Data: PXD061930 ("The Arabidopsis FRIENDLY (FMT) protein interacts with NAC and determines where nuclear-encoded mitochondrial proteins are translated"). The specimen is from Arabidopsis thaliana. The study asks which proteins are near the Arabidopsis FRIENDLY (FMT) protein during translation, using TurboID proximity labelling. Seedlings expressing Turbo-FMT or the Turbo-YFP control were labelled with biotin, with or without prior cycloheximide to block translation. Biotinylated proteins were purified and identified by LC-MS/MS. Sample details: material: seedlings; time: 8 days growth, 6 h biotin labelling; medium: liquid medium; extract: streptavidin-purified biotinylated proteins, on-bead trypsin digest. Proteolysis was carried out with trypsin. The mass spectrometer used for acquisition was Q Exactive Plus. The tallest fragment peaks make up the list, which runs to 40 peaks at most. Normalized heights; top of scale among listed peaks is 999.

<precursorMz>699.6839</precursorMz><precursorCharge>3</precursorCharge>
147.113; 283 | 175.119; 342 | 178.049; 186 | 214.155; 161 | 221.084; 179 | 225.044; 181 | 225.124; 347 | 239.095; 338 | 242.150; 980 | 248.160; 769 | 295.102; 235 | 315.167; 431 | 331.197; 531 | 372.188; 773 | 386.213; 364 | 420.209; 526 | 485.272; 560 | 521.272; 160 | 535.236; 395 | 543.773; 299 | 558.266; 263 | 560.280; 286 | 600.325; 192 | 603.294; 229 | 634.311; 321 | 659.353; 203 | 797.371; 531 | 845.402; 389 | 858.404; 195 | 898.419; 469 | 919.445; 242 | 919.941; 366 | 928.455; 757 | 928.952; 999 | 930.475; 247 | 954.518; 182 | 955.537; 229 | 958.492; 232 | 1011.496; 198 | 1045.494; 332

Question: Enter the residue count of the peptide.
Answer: Length: 18 residues.

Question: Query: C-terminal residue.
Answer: Lysine, symbol K.

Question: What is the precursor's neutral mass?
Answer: 2096.030 Da, from (m/z − 1.00728) × 3.

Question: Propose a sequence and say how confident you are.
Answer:
1) IQPRPHDNQLTYVN[+0.9840]GDTK (almost certain)

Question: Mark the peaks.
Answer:
y1+ 147.113
a2+ 214.155
b2-NH3+ 225.124
b2+ 242.150
y2+ 248.160
y4+ 420.209
y5+ 535.236
b9++ 543.773
b10++ 600.325
y6+ 634.311
y7+ 797.371
y8+ 898.419
y16-H2O++ 919.445
y16-NH3++ 919.941
y16++ 928.455
y16++ 13C 928.952
b8+ 958.492
y9+ 1011.496